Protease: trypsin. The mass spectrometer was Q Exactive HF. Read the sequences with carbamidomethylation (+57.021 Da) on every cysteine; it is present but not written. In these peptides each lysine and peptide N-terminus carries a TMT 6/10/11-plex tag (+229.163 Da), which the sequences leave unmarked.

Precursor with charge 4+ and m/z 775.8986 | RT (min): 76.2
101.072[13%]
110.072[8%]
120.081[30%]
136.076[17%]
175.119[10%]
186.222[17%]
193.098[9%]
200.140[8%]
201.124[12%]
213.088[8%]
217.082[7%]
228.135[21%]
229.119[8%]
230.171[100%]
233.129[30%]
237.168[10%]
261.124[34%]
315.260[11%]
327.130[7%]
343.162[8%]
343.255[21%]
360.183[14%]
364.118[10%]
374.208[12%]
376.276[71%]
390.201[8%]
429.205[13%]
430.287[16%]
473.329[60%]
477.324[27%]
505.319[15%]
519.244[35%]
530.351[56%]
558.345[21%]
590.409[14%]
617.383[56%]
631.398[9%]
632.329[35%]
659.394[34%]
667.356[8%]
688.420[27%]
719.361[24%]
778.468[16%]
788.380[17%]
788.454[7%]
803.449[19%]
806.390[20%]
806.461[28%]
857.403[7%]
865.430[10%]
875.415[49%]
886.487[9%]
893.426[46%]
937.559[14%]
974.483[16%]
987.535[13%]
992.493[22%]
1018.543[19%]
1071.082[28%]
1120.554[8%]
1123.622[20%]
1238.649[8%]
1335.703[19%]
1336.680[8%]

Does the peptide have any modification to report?
Yes. Mods: oxidation on M18.

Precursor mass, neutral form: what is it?
3099.565 Da, the result of (m/z minus 1.00728) times 4.

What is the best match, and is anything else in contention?
1. CELSSSVQTDINLPYLTM[Oxidation]DASGPK (firm)

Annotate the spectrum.
m/z 101.072: immonium Q
m/z 136.076: immonium Y
m/z 200.140: internal-VQ-CO
m/z 201.124: internal-LS
m/z 217.082: internal-TD
m/z 228.135: internal-VQ
m/z 229.119: internal-DI
m/z 230.171: whole tag
m/z 233.129: internal-PY-CO
m/z 237.168: y2++
m/z 261.124: internal-PY
m/z 343.162: internal-DIN
m/z 364.118: internal-TM[Oxidation]D
m/z 374.208: internal-LPY
m/z 376.276: y1
m/z 390.201: b1
m/z 473.329: y2
m/z 519.244: b2
m/z 530.351: y3
m/z 617.383: y4
m/z 632.329: b3
m/z 688.420: y5
m/z 719.361: b4
m/z 788.380: b5-H2O
m/z 803.449: y6
m/z 806.390: b5
m/z 865.430: a6
m/z 875.415: b6-H2O
m/z 886.487: y7-CH4SO
m/z 893.426: b6
m/z 974.483: b7-H2O
m/z 987.535: y8-CH4SO
m/z 992.493: b7
m/z 1120.554: b8

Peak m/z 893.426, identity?
m/z 893.426 corresponds to b6, i.e. the first 6 residues (CELSSS), charge 1+.

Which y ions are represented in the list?
y1, y2, y3, y4, y5 and y6.

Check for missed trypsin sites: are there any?
No missed sites.

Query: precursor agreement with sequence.
The theoretical value, m/z 775.8950, yields a relative error of +4.6 ppm.